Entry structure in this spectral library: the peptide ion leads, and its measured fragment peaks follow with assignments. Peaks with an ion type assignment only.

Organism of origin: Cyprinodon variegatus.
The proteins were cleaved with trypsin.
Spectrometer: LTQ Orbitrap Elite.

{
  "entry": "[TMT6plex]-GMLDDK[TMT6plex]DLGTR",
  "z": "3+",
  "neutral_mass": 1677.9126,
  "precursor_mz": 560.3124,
  "productMz": [104.05,112.09,158.09,175.12,230.17,259.20,287.19,316.16,333.19,390.24,418.23,429.24,446.27,531.32,588.32,646.34,703.34,761.36,918.56,1033.58,1148.60,1233.65,1403.76,1678.92],
  "i": [7,6,15,34,54,5,15,8,7,9,22,5,79,9,8,22,7,19,14,21,5,100,8,32],
  "annotation": ["Imm-M","Imm-R-NH3","y1-NH3","y1","intact tag","a1","b1","y3-NH3","y3","a2","b2","y4-NH3","y4","b3","internal-DDK[TMT6plex]","b4","internal-DDK[TMT6plex]D","b5","y6","y7","y8","b7","b9","prec"]
}
Conf.: high, 99%

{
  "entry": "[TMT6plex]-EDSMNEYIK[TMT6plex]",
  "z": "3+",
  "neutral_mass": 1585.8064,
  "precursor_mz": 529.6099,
  "productMz": [102.06,104.05,136.08,230.17,376.28,474.24,489.36,561.27,664.32,692.31],
  "i": [14,15,74,80,100,30,46,36,29,20],
  "annotation": ["Imm-E","Imm-M","Imm-Y","intact tag","y1","b2","y2","b3","a4","b4"]
}
Conf.: high, 98%

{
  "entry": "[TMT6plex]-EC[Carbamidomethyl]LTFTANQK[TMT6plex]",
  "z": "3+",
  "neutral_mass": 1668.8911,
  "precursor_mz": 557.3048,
  "productMz": [120.08,145.10,173.09,221.13,230.17,231.11,249.12,331.22,359.21,376.28,487.31,491.25,504.33,519.24,601.35,604.33,618.38,632.33,672.39,689.42,705.38,715.36,733.37,790.46,852.45,862.43,880.44,963.48],
  "i": [83,8,4,12,60,8,5,7,23,56,19,21,28,100,15,34,37,56,12,12,13,58,97,8,12,4,15,11],
  "annotation": ["Imm-F","internal-TA-CO","internal-TA","internal-TF-CO","intact tag","internal-TF-H2O","internal-TF","a1","b1","y1","y2-NH3","a2","y2","b2","y3-NH3","a3","y3","b3","y4-NH3","y4","a4","b4-H2O","b4","y5","a5","b5-H2O","b5","b6-H2O"]
}
Conf.: high, 99%

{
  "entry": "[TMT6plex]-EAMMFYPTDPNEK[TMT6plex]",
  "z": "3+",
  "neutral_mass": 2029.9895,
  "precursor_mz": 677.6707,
  "productMz": [120.08,136.08,230.17,296.12,314.13,331.22,359.21,376.28,402.26,430.25,505.32,533.29,561.29,619.36,664.34,692.33,716.41,811.40,839.40],
  "i": [43,65,57,11,12,10,17,31,14,31,13,16,98,21,19,100,71,17,47],
  "annotation": ["Imm-F","Imm-Y","intact tag","internal-PTD-H2O","internal-PTD","a1","b1","y1","a2","b2","y2","a3","b3","y3","a4","b4","y4","a5","b5"]
}
Conf.: high, 99%

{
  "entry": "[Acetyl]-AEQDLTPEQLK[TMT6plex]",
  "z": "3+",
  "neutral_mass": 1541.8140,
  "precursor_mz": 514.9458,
  "productMz": [101.07,102.06,114.05,230.17,243.10,355.12,355.16,373.14,376.28,486.18,489.36,600.39,617.42,728.45,746.46,843.51],
  "i": [18,47,21,27,12,30,10,13,100,7,67,32,38,16,36,25],
  "annotation": ["Imm-Q","Imm-E","b1","intact tag","b2","internal-EQD-H2O","internal-PEQ","internal-EQD","y1","b4","y2","y3-NH3","y3","y4-H2O","y4","y5"]
}
Conf.: high, 99%

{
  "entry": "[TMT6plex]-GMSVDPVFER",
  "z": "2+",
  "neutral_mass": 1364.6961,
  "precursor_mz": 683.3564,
  "productMz": [120.08,169.13,175.12,197.13,230.17,249.12,259.20,277.12,287.14,287.19,304.16,312.16,315.18,344.20,390.24,418.23,434.20,451.23,477.27,505.26,576.34,604.33,630.32,647.35,719.36,816.41,915.48],
  "i": [15,18,32,15,23,8,4,9,9,11,3,3,7,4,7,8,11,5,3,18,10,9,8,100,71,6,4],
  "annotation": ["Imm-F","internal-PV-CO","y1","internal-PV","intact tag","internal-FE-CO","a1","internal-FE","y2-NH3","b1","y2","internal-VDP","y5-H2O++","internal-PVF","a2","b2","y3-NH3","y3","a3","b3","a4","b4","y5-NH3","y5","b5","b6","b7"]
}
Conf.: high, 99%